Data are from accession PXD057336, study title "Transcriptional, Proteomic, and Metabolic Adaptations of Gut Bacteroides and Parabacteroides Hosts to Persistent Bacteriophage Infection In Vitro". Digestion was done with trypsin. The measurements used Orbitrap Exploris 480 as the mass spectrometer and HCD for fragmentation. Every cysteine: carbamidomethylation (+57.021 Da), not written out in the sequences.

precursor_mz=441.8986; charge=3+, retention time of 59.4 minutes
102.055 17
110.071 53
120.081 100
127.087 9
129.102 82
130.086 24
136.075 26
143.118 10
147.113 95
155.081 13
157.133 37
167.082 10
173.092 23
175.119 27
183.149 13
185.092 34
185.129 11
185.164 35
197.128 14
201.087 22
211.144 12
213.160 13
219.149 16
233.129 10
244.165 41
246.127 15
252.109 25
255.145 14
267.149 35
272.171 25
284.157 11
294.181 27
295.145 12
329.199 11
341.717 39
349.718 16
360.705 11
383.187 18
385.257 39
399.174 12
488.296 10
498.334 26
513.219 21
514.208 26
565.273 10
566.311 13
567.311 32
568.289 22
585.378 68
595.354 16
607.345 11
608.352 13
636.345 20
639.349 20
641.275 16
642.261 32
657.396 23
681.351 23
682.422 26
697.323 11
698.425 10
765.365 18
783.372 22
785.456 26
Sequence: HNFN(+0.98)AGPSILPR 0.90
Molecular formula: C59H90N18O17; Error: +0.6 ppm; Intensity explained: 33%; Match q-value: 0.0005; Precursor neutral mass: 1322.674 Da; Order not fixed by the main ion series: H1-N2, A5-G6
Fragment ions:
* 110.071 = immonium H
* 120.081 = immonium F
* 175.119 = y1
* 252.109 = b2
* 255.145 = y2-NH3
* 272.171 = y2
* 341.717 = y6++
* 385.257 = y3
* 399.174 = b3
* 498.334 = y4
* 514.208 = b4
* 585.378 = y5
* 642.261 = b6
* 682.422 = y6